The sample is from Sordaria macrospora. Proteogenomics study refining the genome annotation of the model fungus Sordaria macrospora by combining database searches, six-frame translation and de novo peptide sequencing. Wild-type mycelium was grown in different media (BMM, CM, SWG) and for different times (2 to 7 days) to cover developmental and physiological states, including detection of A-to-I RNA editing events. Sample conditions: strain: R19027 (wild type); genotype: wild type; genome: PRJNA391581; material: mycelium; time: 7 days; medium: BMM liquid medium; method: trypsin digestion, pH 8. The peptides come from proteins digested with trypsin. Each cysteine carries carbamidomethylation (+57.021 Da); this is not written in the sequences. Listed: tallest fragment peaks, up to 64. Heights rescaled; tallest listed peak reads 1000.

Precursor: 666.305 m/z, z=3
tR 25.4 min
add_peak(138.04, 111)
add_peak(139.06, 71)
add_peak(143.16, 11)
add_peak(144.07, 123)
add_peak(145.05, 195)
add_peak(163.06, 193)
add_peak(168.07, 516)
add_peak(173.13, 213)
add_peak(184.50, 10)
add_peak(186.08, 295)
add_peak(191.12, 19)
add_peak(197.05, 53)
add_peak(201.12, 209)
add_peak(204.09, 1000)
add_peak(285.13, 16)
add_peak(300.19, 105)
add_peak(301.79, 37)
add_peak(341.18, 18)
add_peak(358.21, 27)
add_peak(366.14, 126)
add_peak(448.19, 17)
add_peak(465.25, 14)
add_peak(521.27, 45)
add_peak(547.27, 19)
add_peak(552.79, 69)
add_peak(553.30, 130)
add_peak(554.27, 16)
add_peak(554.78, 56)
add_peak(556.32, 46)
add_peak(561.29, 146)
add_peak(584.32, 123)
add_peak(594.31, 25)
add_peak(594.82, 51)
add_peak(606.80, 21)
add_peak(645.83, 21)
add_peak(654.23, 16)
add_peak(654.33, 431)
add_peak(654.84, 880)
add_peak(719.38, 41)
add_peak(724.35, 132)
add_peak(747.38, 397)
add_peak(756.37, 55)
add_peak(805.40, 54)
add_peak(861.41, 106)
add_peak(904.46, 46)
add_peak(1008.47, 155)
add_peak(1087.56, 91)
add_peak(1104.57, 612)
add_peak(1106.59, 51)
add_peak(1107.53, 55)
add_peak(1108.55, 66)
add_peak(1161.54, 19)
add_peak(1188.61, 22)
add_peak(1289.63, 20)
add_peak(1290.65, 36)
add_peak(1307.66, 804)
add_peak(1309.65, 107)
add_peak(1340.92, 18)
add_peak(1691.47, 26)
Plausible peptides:
#1 SIVFHYPN[Glycan:HexNAc2Hex3]K (0.90)
PTMs: an N-glycan of composition HexNAc2Hex3 on N8; Matched intensity: 64%; Protein: superoxide dismutase (SMACR_00396, A0A8S8ZVL3); Location: 162-170; Measured neutral mass: 1995.893 Da
Annotation:
m/z 204.09: oxonium HexNAc
m/z 1307.66: Y1
m/z 1104.57: Y0
m/z 168.07: oxonium HexNAc-2H2O
m/z 654.33: Y1++
m/z 747.38: b6
m/z 186.08: oxonium HexNAc-H2O
m/z 173.13: a2
m/z 201.12: b2
m/z 366.14: oxonium HexHexNAc
m/z 144.07: oxonium HexNAc fragment
m/z 584.32: b5
m/z 300.19: b3
m/z 552.79: Y0++
m/z 805.40: y6
m/z 556.32: a5
m/z 904.46: y7
m/z 521.27: y4
m/z 719.38: a6
m/z 358.21: y3
m/z 547.27: internal-VFHY
m/z 341.18: y3-NH3
m/z 448.19: internal-FHY
m/z 285.13: internal-FH